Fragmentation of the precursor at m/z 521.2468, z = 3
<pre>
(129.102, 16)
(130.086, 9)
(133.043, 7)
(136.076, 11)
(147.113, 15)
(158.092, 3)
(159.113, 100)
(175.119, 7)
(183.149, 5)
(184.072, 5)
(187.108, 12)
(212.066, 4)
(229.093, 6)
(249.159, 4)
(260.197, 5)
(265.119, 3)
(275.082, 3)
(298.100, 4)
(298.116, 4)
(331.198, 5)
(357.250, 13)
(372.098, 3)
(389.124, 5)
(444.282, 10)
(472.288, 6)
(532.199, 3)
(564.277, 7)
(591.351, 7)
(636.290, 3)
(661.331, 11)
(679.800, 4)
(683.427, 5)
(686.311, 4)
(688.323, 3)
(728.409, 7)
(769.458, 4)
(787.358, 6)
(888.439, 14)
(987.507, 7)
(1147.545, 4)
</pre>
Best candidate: SVNNC[Carbamidomethyl]VC[Carbamidomethyl]HFSPLK (confidence 99%)
Modified residues: carbamidomethylation on C5 and carbamidomethylation on C7
Chemical formula: C66H104N20O20S2
Theoretical neutral mass: 1560.7177 Da
Mass error: +0.5 ppm
Cleavages seen: 10 of 12
From protein: Proliferation-associated protein 2G4 (PA2G4, Q9UQ80)
Residues: 81-93
Labelled peaks:
129.102  y(1)-H2O
130.086  y(1)-NH3
133.043  Imm-C(cam)
147.113  y(1)
159.113  a(2)
187.108  b(2)
229.093  NN internal
260.197  y(2)
275.082  NC[Carbamidomethyl] internal
298.100  C[Carbamidomethyl]H internal
357.250  y(3)
389.124  NNC[Carbamidomethyl] internal
444.282  y(4)
532.199  C[Carbamidomethyl]HFS internal
591.351  y(5)
679.800  y(11)-NH3^2
688.323  y(11)^2
728.409  y(6)
888.439  y(7)
987.507  y(8)
1147.545  y(9)

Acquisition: Sample organism: Homo sapiens. Sample details: clinical group: histologically normal; time: adult; material: monocytes; extract: basic reversed-phase peptide fractionation; method: basic reversed-phase fractionation, LTQ Orbitrap Elite; fraction: 14. Tandem mass spectra were obtained by HCD.